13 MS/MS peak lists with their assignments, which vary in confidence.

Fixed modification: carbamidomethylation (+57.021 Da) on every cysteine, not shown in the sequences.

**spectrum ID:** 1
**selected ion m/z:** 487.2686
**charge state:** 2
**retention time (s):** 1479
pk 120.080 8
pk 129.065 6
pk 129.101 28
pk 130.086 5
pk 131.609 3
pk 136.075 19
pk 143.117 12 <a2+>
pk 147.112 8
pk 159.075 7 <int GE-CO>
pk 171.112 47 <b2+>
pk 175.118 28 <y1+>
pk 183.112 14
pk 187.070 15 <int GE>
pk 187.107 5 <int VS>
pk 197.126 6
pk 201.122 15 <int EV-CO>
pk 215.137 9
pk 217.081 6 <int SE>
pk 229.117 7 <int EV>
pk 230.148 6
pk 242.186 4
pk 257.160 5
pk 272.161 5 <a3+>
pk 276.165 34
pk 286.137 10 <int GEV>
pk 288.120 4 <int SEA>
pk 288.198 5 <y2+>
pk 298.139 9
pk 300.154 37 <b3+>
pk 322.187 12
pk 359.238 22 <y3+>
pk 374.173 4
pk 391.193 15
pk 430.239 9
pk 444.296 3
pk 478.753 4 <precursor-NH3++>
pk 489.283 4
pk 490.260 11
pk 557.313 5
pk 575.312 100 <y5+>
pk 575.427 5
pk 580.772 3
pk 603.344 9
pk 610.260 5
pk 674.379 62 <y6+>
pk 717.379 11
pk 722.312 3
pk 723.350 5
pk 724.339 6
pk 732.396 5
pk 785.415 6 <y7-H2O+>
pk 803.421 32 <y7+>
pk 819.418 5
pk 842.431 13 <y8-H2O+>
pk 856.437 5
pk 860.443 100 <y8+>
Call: LGEVSEAIR - 0.99

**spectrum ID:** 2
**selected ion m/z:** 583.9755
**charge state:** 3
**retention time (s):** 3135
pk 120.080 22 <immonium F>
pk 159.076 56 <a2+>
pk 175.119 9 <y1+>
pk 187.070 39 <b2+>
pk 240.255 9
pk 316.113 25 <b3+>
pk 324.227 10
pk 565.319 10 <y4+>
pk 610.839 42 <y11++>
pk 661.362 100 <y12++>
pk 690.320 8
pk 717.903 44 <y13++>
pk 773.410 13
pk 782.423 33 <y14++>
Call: DAEITGLVTGLDSFRR - 0.90

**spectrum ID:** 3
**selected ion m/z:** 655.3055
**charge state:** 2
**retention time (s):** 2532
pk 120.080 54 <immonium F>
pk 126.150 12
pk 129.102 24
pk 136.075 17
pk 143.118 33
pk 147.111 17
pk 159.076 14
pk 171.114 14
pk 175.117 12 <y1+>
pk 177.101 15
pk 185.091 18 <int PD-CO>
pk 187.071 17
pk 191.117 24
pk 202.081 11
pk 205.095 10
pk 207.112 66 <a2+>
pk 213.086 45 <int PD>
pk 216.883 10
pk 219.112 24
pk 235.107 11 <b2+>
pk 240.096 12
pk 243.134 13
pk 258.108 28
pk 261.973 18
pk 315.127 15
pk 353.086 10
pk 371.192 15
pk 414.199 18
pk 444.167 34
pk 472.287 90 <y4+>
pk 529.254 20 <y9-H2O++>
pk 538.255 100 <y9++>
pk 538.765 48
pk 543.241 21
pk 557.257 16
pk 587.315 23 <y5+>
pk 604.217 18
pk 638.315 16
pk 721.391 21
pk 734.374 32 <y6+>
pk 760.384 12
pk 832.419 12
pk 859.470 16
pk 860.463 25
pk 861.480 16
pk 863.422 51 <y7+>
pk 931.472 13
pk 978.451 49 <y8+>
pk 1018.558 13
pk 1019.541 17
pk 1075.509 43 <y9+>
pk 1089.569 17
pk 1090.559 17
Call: SFPDEFDPTVR - 0.99

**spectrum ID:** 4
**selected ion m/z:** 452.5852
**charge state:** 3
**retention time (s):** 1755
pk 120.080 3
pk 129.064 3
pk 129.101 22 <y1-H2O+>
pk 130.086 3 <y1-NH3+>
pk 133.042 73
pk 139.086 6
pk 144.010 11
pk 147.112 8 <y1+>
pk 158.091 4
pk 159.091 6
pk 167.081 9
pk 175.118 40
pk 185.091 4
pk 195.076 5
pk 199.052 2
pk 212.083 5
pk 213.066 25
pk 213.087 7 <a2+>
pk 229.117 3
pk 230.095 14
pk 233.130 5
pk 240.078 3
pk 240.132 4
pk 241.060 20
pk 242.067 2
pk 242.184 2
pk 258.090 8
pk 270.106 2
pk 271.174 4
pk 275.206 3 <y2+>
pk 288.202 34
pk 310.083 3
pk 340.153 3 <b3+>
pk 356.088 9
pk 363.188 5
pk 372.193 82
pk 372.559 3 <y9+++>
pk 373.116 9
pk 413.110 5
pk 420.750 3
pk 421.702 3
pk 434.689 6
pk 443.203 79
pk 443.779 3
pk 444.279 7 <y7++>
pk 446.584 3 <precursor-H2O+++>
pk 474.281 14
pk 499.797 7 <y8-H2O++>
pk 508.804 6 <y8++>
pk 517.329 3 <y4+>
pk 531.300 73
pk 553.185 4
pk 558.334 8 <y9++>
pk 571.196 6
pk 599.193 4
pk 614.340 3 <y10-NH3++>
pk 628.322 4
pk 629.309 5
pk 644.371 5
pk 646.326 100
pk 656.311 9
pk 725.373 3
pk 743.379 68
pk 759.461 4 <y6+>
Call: [Gln->pyro-Glu]-QEVEKLEELKK - 0.90

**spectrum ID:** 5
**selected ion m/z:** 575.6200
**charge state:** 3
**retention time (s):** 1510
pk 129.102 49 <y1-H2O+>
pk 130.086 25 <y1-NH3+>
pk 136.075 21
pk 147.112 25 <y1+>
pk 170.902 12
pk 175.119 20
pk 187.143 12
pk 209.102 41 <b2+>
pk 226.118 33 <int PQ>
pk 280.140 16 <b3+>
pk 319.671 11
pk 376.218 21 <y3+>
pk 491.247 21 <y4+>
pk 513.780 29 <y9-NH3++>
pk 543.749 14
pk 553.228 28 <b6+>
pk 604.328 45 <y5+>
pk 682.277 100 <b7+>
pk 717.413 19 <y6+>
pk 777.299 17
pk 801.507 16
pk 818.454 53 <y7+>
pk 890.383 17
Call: AHAGSEEPQTLLDTQK - 0.99

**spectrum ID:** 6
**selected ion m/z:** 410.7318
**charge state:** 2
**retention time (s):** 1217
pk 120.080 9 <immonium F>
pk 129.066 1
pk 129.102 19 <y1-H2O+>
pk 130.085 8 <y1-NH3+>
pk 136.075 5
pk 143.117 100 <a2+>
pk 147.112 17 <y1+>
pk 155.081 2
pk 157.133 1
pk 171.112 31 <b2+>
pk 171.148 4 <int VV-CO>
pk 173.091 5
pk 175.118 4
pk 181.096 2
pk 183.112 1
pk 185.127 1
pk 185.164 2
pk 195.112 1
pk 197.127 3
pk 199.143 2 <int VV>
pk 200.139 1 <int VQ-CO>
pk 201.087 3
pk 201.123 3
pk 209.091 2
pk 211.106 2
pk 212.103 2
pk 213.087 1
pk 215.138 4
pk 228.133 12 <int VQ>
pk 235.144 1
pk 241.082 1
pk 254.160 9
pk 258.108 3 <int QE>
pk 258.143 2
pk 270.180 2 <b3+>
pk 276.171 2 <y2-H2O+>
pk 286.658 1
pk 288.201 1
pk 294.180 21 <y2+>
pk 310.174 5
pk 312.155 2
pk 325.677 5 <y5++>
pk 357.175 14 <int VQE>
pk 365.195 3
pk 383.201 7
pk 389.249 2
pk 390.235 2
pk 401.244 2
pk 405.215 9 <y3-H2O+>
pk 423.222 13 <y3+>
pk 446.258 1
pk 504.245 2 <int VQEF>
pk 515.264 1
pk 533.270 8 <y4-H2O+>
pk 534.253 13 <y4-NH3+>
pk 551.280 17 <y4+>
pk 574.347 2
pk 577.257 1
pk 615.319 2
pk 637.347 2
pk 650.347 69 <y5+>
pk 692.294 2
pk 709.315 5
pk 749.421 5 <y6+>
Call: AVVQEFK - 0.99

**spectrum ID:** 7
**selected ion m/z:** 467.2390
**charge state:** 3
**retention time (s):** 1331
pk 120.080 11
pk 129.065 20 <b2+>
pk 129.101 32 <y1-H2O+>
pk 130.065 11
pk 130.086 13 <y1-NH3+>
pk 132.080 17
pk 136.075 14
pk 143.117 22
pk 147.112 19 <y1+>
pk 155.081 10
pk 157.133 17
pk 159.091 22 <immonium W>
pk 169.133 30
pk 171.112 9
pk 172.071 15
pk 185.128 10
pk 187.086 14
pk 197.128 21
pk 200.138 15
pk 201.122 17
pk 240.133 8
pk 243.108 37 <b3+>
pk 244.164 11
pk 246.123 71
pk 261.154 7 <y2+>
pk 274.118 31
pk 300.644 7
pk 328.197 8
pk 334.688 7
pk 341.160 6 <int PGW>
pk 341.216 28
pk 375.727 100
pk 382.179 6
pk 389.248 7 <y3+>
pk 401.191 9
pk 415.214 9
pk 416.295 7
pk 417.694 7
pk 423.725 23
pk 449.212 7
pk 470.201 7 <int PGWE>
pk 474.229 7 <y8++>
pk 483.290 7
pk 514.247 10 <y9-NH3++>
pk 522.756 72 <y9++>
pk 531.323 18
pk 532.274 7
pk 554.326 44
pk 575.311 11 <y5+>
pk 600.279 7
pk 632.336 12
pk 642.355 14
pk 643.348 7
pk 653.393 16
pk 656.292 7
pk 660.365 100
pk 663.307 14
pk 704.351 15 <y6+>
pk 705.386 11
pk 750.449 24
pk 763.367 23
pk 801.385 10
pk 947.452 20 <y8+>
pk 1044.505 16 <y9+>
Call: AGNLPGWEADKNK - 0.99

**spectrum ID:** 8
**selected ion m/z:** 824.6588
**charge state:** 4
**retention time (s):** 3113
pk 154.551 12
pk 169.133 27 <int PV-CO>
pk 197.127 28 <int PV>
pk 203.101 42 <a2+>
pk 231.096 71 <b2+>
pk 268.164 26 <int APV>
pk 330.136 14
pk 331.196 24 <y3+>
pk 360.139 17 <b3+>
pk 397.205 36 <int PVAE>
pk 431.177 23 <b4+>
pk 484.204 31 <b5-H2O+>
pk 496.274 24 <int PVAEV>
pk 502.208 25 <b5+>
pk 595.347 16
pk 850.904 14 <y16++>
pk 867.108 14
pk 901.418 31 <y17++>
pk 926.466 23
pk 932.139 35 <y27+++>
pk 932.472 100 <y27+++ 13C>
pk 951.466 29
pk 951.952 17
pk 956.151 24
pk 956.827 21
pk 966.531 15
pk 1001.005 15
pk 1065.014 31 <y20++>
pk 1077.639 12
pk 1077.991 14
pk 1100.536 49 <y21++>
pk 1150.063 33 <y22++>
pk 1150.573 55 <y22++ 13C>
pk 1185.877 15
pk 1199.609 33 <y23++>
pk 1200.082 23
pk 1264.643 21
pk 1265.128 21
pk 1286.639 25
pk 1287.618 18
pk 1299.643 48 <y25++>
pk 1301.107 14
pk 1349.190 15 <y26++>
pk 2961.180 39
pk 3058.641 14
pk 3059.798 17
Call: TEEAAPVAEVVAEVVTNGDKPAENGKTEEPSK - 0.90

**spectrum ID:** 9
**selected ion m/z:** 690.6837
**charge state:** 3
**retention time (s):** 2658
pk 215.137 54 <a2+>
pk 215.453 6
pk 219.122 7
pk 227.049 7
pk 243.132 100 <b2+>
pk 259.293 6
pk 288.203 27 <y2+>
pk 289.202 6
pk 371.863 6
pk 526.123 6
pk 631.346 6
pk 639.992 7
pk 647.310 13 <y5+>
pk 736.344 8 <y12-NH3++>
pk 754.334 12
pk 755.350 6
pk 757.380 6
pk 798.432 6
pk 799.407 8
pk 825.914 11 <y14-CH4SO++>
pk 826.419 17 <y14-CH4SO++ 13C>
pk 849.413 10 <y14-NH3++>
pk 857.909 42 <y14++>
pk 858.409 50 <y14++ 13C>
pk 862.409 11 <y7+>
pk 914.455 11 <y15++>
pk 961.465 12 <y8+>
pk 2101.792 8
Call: LEIPEYHNIVNTPM[Oxidation]DLR - 0.90

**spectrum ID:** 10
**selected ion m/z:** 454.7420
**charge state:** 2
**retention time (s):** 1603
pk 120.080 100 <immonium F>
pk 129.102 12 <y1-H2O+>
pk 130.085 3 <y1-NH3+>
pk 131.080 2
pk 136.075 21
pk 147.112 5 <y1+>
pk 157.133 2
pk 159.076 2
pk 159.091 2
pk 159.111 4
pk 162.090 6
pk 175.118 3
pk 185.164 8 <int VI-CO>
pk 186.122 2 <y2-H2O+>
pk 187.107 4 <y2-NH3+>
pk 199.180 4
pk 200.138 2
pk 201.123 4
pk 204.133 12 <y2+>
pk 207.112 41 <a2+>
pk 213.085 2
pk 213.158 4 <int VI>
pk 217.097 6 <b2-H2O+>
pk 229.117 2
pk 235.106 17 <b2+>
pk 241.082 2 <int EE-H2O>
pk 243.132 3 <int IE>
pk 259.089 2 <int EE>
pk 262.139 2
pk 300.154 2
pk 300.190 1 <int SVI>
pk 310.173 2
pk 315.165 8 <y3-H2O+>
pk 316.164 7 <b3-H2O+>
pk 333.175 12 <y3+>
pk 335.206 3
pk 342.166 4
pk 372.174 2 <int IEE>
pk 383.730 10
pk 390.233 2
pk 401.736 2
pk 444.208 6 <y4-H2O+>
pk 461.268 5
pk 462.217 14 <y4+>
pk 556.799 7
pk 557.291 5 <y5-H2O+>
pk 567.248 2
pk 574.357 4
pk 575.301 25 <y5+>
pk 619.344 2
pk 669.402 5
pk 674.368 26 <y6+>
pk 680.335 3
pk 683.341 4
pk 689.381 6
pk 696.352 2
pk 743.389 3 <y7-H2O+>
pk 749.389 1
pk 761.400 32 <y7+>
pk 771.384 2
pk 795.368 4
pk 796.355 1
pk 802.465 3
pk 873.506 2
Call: FSVIEEGK - 0.99

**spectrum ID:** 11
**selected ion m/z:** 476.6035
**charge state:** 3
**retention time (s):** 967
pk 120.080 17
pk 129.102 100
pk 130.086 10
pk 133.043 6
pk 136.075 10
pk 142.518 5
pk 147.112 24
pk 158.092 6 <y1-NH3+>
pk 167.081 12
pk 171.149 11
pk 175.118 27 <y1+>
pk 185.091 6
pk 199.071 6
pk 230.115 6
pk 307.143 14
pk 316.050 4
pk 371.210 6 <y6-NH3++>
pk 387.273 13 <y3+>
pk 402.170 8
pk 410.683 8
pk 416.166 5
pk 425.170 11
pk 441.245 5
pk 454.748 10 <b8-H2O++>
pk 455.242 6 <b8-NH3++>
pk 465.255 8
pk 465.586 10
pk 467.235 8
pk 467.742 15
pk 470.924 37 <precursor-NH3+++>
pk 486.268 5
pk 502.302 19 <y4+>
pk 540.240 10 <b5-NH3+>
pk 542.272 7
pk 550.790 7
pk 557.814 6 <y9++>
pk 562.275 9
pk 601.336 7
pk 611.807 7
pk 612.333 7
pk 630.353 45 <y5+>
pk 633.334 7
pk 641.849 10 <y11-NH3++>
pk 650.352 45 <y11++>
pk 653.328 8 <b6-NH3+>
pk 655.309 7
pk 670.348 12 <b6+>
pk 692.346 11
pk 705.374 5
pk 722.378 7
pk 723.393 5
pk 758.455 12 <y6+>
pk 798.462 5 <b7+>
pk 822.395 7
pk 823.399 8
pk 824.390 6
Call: KGQENLKQDLVR - 0.99

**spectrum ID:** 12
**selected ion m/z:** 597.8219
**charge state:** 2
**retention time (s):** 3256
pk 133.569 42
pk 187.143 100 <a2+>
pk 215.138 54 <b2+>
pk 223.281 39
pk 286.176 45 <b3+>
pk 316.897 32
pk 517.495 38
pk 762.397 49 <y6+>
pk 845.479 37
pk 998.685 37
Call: TLAFVLPM[Oxidation]MR - 0.45; alternatively TLAFVLPMM[Oxidation]R - 0.40
Positional isomers that this scan does not fully resolve.

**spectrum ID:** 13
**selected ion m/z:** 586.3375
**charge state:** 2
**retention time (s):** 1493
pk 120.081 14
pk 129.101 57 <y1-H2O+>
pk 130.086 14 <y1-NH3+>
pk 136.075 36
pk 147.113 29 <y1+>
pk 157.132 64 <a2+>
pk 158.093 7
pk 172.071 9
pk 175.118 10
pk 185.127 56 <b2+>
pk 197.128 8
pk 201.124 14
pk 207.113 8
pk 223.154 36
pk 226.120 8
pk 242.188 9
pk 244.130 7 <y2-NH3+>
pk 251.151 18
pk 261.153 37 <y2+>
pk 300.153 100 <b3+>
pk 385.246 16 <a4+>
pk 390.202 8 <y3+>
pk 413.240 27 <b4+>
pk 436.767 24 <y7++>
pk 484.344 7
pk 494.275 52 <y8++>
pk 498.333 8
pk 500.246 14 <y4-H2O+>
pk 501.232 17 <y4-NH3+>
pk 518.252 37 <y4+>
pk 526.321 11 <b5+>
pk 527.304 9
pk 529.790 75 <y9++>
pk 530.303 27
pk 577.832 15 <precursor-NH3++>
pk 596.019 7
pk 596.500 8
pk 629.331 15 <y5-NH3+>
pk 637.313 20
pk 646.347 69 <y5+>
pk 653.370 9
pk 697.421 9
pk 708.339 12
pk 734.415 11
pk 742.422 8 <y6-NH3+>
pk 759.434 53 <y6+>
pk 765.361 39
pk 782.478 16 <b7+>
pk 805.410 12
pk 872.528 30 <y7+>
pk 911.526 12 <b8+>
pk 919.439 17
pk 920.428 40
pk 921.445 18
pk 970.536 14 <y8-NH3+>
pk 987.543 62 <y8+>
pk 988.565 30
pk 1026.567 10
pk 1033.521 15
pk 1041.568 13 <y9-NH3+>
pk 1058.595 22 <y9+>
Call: LADLLKQENK - 0.99

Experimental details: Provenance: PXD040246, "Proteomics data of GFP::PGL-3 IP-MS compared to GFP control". Sample: Caenorhabditis elegans. Recorded for this sample: material: embryos; treatment: heat stress (26 °C); extract: GFP-Trap immunoprecipitation. Proteolytic enzyme: trypsin. MS instrument: Orbitrap Exploris 480 | fragmentation: HCD.